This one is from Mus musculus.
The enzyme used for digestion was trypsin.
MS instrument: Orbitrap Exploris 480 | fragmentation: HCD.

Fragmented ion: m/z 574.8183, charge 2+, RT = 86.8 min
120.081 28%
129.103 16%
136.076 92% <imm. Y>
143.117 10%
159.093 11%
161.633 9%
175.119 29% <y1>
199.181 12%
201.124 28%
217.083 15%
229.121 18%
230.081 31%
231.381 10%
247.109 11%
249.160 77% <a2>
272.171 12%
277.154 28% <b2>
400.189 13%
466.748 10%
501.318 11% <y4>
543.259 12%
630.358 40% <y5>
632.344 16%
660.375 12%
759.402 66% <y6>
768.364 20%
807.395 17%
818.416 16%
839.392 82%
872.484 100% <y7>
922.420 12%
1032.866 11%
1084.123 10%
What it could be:
1. YIIEELNVR (confidence 99%)
Mods: none
Mass error: -1.5 ppm
Bonds covered: 5 of 8
Protein's organism: Mus musculus
Order not shown by the fragments: Y1-I2, L6-V8